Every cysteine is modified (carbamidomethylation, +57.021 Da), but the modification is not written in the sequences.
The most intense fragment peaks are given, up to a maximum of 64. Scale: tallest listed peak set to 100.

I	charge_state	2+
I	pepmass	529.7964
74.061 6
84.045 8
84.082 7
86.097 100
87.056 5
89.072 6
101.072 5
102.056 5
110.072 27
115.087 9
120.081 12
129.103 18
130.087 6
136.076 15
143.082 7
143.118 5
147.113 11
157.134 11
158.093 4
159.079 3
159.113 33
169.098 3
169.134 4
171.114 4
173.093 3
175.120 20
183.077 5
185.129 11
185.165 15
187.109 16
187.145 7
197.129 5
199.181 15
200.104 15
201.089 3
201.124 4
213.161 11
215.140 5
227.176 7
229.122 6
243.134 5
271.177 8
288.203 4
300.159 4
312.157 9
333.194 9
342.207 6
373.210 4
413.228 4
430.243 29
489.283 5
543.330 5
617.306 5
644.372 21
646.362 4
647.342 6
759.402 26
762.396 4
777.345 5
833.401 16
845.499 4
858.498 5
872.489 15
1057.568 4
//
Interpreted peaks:
- y1, 175.12
- y4, 430.24
- y5, 543.33
- y6, 644.37
- y7, 759.40
- y8, 872.49
- b2, 187.11
- y1-NH3, 158.09
- b2-H2O, 169.10
- a2, 159.11
- int(TG), 159.08
- int(VI-CO), 185.17
- int(TI-CO), 187.15
- int(TI-H2O), 197.13
- int(VI), 213.16
- int(TI), 215.14
- immonium T, 74.06
- immonium L/I, 86.10
Proposed sequence: SVIDTIPTGR
How sure: 0.99
Runners-up: none found
Mods: none | Theoretical neutral mass: 1057.5768 Da | Explained intensity: 49% | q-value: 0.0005 | From protein: D-glycero-alpha-D-manno-heptose 1-phosphate guanylyltransferase (hddC1, A0ABY3Z569)

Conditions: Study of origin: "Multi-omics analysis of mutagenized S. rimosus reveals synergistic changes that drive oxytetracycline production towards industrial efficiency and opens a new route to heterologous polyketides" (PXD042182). Species sampled: Streptomyces rimosus subsp. rimosus. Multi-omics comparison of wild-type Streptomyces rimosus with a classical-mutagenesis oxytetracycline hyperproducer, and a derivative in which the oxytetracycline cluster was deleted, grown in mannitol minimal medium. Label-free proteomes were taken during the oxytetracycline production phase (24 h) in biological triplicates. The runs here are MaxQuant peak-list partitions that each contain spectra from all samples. Conditions of this sample: material: cells. For digestion, trypsin was used. Source instrument: Q Exactive HF. Multiply charged fragments may be listed at their singly charged m/z, since the data were charge-deconvoluted.